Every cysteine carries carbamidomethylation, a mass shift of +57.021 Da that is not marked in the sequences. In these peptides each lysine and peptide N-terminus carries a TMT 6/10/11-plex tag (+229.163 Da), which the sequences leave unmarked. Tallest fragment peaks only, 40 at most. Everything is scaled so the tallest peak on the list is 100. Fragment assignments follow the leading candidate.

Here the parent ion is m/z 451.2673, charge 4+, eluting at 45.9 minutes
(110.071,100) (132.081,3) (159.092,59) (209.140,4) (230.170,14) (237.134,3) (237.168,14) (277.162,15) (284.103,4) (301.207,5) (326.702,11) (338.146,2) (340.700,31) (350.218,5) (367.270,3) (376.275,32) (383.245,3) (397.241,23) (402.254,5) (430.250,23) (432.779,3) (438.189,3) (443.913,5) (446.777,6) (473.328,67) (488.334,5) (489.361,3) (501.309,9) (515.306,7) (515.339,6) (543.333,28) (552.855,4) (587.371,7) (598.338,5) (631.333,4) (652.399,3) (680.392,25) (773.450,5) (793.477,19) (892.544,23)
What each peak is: [(376.28, "y1 +K"), (473.33, "y2 +P"), (237.17, "y2 2+"), (587.37, "y3 +N"), (773.45, "y4 +W"), (301.21, "b1 +A"), (430.25, "b2 +E"), (543.33, "b3 +L"), (680.39, "b4 +H"), (340.70, "b4 2+"), (793.48, "b5 +L"), (397.24, "b5 2+"), (892.54, "b6 +V"), (446.78, "b6 2+"), (515.31, "b7 2+ +H"), (443.91, "b9 3+ +WN"), (402.25, "a2"), (515.34, "a3"), (652.40, "a4"), (209.14, "int. VH-CO"), (237.13, "int. VH"), (350.22, "int. HLV"), (438.19, "int. HWN"), (110.07, "immonium H"), (159.09, "immonium W"), (230.17, "whole tag")]
Leading candidate: AELHLVHWNPK (confidence 0.99)
PTMs: only the fixed ones
Theoretical neutral mass: 1801.0405 Da
Backbone bonds with an ion: 10 of 10
Protein's organism: Mus musculus
Peptide ends: one end was not made by the enzyme
Residues the ladder does not order: none

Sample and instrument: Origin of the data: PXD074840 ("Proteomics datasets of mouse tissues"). The sample material stems from Mus musculus. The protease used was trypsin. Note that the data were acquired on Orbitrap Exploris 240 with HCD fragmentation.